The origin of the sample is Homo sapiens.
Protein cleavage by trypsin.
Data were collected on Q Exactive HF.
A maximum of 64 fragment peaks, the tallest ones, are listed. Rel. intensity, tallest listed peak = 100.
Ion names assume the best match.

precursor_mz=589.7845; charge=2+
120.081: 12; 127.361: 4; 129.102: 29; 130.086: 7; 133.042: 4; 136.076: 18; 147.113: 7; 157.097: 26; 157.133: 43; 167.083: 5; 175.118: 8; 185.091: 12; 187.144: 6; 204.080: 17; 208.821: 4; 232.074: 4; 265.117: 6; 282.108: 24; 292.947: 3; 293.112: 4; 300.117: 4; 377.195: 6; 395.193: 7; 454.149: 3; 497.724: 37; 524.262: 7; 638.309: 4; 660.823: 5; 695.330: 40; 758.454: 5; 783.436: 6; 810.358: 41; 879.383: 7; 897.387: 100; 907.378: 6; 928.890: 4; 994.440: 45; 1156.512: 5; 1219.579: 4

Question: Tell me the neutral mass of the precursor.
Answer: The value is 1177.554 Da, the product of (m/z − 1.00728) and 2.

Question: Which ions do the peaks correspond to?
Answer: 175.118: y1, 377.195: y3, 524.262: y4, 638.309: y5, 695.330: y6, 810.358: y7, 897.387: y8, 994.440: y9, 497.724: y9(2+), 879.383: y8-H2O, 157.133: a2, 157.097: int(PS-CO), 167.083: int(PS-H2O), 185.091: int(PS), 282.108: int(PSD-H2O), 300.117: int(PSD), 120.081: imm(F)

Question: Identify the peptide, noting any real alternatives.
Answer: AIPSDGNFAMR (0.99)

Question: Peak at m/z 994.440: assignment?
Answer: The ion y9 accounts for m/z 994.440: the last 9 residues (PSDGNFAMR), charge 1+.

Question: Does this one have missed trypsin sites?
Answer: Missed cleavages: none.

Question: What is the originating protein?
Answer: Aromatic-L-amino-acid decarboxylase (DDC, P20711), residues 208 to 218.

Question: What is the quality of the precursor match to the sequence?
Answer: We calculate m/z 589.7848, so the error is -0.5 ppm.